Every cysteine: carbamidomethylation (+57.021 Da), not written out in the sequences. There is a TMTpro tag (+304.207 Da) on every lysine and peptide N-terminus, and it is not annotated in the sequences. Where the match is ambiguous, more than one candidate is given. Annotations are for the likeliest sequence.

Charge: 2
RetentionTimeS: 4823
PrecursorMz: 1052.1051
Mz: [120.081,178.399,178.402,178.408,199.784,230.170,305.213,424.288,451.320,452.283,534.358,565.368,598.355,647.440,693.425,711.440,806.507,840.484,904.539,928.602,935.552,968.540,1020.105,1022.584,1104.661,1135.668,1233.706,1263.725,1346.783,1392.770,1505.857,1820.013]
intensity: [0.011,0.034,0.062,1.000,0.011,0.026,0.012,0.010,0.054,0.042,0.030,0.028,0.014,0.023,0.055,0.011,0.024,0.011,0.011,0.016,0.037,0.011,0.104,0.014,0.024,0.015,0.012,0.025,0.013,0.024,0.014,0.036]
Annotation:
* 120.081 = imm F
* 305.213 = cleaved tag
* 424.288 = a(1)
* 451.320 = y(1)
* 452.283 = b(1)
* 534.358 = y(2)-CH4SO
* 565.368 = b(2)
* 598.355 = y(2)
* 647.440 = y(3)-CH4SO
* 693.425 = b(3)
* 711.440 = y(3)
* 806.507 = b(4)
* 840.484 = y(4)
* 904.539 = y(5)-CH4SO
* 935.552 = b(5)
* 968.540 = y(5)
* 1020.105 = p-CH4SO(2+)
* 1022.584 = b(6)
* 1104.661 = y(7)-CH4SO
* 1135.668 = b(7)
* 1233.706 = y(8)-CH4SO
* 1263.725 = b(8)
* 1346.783 = y(9)-CH4SO
* 1392.770 = b(9)
* 1505.857 = b(10)
Match: FLQLESLQELM[+15.9949]K
Reliability: 0.99
Calculated mass: 2102.1943 Da
Bond coverage: 11 of 11
Protein: Golgi-specific brefeldin A-resistance guanine nucleotide exchange factor 1 (GBF1, Q92538)
Organism: Homo sapiens
Precursor neutral mass: 2102.196 Da
Order not shown by the fragments: none

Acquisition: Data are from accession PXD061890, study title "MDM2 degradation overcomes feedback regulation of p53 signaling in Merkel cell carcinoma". The sample was taken from Homo sapiens. The peptides come from proteins digested with trypsin. The fragmentation method was HCD, and the measurements were made on Orbitrap Fusion Lumos.